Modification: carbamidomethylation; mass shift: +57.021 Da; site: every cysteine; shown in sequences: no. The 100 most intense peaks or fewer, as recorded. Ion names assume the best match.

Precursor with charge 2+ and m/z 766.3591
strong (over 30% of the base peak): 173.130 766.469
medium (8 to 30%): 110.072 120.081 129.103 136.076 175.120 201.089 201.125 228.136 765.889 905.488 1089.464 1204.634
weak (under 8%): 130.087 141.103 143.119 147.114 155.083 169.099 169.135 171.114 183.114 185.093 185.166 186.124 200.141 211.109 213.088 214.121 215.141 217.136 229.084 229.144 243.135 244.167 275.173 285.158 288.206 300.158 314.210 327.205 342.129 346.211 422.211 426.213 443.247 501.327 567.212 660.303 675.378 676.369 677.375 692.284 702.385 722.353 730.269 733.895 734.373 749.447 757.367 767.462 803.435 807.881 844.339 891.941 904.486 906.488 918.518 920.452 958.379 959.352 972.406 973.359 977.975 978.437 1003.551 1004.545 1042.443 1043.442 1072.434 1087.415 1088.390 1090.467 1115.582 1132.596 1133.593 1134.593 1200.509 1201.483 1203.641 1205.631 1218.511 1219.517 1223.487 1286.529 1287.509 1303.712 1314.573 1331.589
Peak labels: 660.303 [y5], 1089.464 [y9], 1218.511 [y10 +E], 1331.589 [y11 +L], 201.125 [b2 +SL], 314.210 [b3 +L], 443.247 [b4 +E], 757.367 [b7 +GQE], 228.136 [y2-H2O], 1072.434 [y9-NH3], 1200.509 [y10-H2O], 1201.483 [y10-NH3], 1314.573 [y11-NH3], 183.114 [b2-H2O], 692.284 [b12-NH3 2+], 173.130 [a2], 300.158 [int LEG], 110.072 [Imm-H], 136.076 [Imm-Y], 1090.467 [y9 M+1], 1219.517 [y10 M+1]
Suggested sequence: SLLEGQEDHYNNL
Confidence: 0.70

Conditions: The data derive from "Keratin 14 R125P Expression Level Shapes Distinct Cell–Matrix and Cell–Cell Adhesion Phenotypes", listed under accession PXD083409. organism=Homo sapiens. Conditions of this sample: material: integrin adhesion complexes from keratinocytes; time: 72 h culture; extract: DTBP-crosslinked integrin adhesion complex isolation, in-gel trypsin digestion. enzyme=trypsin. Instrument used: Q Exactive HF.